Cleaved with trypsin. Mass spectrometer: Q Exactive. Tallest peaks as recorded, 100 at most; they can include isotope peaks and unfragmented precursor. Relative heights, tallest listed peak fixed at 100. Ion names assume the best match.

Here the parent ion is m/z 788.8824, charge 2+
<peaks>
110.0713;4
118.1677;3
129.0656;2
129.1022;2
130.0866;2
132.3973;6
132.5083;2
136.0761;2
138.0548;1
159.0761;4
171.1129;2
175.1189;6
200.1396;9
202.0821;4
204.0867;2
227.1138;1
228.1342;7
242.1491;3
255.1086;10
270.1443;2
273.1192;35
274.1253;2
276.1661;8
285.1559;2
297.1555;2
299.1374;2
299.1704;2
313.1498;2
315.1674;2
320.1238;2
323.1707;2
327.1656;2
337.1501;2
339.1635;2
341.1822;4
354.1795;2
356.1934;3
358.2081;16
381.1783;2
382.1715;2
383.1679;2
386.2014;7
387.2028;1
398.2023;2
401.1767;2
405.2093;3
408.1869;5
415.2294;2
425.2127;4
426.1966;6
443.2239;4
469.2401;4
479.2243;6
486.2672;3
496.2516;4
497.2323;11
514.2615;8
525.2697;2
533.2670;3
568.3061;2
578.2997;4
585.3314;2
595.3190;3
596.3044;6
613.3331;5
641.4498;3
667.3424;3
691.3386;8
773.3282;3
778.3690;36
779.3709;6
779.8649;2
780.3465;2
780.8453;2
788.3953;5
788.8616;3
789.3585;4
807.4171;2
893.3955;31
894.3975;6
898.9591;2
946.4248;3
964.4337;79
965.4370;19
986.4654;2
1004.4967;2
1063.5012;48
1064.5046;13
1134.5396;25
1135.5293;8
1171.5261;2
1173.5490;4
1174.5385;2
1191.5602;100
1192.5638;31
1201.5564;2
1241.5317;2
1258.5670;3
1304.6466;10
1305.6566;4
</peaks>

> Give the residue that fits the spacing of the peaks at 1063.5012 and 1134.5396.
The gap amounts to 71.0384; the matching residue is alanine (A) at residue mass 71.0371.

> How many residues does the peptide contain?
Peptide length = 16 residues.

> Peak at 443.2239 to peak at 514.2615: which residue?
Difference 71.0376, in line with alanine (A) (residue mass 71.0371).

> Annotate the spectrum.
- 175.1189: y1 +R
- 276.1661: y2 +T
- 405.2093: y3 +E
- 533.2670: y4 +Q
- 691.3386: y6 +GT
- 778.3690: y7 +S
- 893.3955: y8 +D
- 964.4337: y9 +A
- 1063.5012: y10 +V
- 1134.5396: y11 +A
- 1191.5602: y12 +G
- 1304.6466: y13 +I
- 159.0761: b2 +AS
- 273.1192: b3 +N
- 386.2014: b4 +I
- 443.2239: b5 +G
- 514.2615: b6 +A
- 613.3331: b7 +V
- 946.4248: y9-18
- 1173.5490: y12-18
- 255.1086: b3-18
- 425.2127: b5-18
- 426.1966: b5-17
- 496.2516: b6-18
- 497.2323: b6-17
- 595.3190: b7-18
- 596.3044: b7-17
- 667.3424: b8-17
- 358.2081: a4
- 415.2294: a5
- 486.2672: a6
- 585.3314: a7
- 129.0656: GA internal
- 171.1129: IG internal
- 200.1396: NI-28 internal
- 202.0821: SN internal
- 228.1342: NI internal
- 242.1491: IGA internal
- 285.1559: NIG internal
- 297.1555: SNI-18 internal
- 299.1704: GAVA internal
- 315.1674: SNI internal
- 356.1934: NIGA internal
- 274.1253: b3 M+1
- 387.2028: b4 M+1
- 779.3709: y7 M+1
- 894.3975: y8 M+1
- 965.4370: y9 M+1
- 1064.5046: y10 M+1
- 1192.5638: y12 M+1
- 1305.6566: y13 M+1

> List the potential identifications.
ASNIGAVADSGTQETR (firm, 99%)

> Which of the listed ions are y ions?
y1, y2, y3, y4, y6, y7, y8, y9, y10, y11, y12 and y13.

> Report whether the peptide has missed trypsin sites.
No.